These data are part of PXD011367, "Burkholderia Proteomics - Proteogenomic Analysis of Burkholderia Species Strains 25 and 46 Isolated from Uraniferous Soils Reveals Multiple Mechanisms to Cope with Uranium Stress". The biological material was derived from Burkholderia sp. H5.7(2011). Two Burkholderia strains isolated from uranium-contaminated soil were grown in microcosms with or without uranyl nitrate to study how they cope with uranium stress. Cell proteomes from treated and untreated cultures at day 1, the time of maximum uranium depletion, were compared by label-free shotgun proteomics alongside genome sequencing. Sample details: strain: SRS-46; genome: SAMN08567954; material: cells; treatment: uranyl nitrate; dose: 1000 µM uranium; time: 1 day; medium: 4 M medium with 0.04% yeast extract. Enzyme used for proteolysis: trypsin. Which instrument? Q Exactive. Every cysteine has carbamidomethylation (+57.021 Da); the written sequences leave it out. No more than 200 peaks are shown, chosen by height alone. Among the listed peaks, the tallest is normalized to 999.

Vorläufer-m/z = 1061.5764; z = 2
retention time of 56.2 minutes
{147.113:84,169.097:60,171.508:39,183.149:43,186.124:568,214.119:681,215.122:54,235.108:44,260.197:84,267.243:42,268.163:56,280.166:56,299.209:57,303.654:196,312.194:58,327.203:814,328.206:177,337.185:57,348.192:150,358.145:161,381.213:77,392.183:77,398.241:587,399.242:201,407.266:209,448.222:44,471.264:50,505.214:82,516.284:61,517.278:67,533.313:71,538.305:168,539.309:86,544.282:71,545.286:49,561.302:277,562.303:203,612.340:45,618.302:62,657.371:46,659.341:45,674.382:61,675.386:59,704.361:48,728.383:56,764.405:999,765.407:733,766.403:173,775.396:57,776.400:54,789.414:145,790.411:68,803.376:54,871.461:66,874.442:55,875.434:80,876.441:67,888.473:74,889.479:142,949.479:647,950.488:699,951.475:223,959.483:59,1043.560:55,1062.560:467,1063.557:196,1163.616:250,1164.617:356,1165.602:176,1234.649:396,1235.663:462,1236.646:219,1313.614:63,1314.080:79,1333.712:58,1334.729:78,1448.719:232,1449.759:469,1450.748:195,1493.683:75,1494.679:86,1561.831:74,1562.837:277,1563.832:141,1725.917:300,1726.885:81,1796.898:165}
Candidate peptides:
  NVLAYLDVATLGQPEMFIK	0.90
Molecular formula: C98H156N22O28S
Calculated monoisotopic mass: 2121.1180 Da
Error: +9.5 ppm
Neutral mass: 2121.138 Da
Annotated peaks: 147.113 y1, 186.124 a2, 214.119 b2, 215.122 b2 iso1, 235.108 internal AY, 260.197 y2, 299.209 a3, 327.203 b3, 328.206 b3 iso1, 348.192 internal LAY, 358.145 internal PEM, 381.213 b4-NH3, 392.183 internal YLD, 398.241 b4, 399.242 b4 iso1, 407.266 y3, 505.214 internal PEMF, 538.305 y4, 539.309 y4 iso1, 544.282 b5-NH3, 545.286 b5-NH3 iso1, 561.302 b5, 562.303 b5 iso1, 674.382 b6, 764.405 y6, 765.407 y6 iso1, 789.414 b7, 790.411 b7 iso1, 871.461 b8-NH3, 874.442 y7-H2O, 875.434 y7-NH3, 876.441 y7-NH3 iso1, 888.473 b8, 949.479 y8, 950.488 y8 iso1, 1163.616 y10, 1164.617 y10 iso1, 1234.649 y11, 1235.663 y11 iso1, 1333.712 y12, 1561.831 y14